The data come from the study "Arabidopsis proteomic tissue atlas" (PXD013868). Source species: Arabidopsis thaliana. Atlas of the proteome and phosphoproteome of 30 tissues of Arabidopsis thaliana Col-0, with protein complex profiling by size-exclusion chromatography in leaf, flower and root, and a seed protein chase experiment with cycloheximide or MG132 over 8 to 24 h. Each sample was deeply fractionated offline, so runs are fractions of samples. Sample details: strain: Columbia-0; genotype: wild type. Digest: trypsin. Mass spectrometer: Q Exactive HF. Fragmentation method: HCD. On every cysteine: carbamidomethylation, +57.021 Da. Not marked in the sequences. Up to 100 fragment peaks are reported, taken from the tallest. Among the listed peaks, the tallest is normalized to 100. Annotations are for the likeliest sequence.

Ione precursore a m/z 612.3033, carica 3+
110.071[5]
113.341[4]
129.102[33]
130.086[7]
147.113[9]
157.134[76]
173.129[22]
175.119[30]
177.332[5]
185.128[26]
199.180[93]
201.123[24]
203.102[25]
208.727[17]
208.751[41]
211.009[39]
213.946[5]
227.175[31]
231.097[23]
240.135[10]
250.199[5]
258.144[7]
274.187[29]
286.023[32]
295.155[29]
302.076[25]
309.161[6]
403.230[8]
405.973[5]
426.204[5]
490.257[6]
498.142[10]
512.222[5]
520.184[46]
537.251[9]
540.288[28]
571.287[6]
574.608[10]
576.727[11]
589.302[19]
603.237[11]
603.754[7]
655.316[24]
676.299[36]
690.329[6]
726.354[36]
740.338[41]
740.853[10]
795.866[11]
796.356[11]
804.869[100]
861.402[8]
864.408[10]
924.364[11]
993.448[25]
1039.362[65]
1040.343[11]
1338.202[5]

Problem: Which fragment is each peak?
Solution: y(1) +R = 175.119; y(4) +ERE = 589.302; y(4)²⁺ = 295.155; y(6)²⁺ +FD = 426.204; y(10)²⁺ = 676.299; y(11)²⁺ +K = 740.338; y(12)²⁺ +E = 804.869; y(13)²⁺ +I = 861.402; y(13)³⁺ = 574.608; b(2) +LI = 227.175; y(4)-H2O = 571.287; y(12)-H2O²⁺ = 795.866; y(12)-NH3²⁺ = 796.356; a(2) = 199.180

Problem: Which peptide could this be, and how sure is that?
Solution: LIEKENQEFDERER, probability 0.99